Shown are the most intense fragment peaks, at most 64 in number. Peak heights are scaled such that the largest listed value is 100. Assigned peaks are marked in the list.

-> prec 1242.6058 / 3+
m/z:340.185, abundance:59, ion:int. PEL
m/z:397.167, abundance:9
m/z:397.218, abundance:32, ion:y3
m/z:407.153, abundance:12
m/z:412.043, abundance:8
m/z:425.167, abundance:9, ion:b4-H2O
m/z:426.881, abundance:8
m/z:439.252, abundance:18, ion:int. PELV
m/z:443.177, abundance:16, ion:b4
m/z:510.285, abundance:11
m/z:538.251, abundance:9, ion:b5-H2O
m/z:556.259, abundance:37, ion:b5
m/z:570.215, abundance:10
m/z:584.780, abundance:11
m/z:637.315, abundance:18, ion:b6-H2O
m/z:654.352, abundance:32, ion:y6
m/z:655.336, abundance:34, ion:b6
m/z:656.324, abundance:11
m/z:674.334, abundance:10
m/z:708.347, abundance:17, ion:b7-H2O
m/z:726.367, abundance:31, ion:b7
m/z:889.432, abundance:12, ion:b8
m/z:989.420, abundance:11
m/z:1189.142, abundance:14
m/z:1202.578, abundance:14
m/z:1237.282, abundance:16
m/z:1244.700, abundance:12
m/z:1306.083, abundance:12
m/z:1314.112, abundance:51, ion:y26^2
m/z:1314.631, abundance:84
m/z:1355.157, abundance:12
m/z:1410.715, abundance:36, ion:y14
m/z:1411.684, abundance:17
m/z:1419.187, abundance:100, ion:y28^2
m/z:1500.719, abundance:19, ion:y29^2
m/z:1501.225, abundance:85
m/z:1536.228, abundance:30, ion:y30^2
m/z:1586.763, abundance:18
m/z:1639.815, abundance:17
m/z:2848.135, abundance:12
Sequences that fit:
  DTPELVAYPLPQASSSYMHGGNPSGSVVMVSGLHQL [0.90]
Modified residues: none
Chemical formula: C163H253N43O53S2
Mass error: +2.4 ppm
Matched intensity: 58%
Backbone bonds with an ion: 9 of 35
Protein match: Heterogeneous nuclear ribonucleoprotein L-like (HNRNPLL, Q8WVV9)
Species: Homo sapiens
Order not shown by the fragments: D1-E4, P9-L10, P11-N22, P23-V30, S31-L33, H34-L36

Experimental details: Material from Homo sapiens was analysed. Conditions of this sample: strain: LoVo. The fragments were produced by HCD.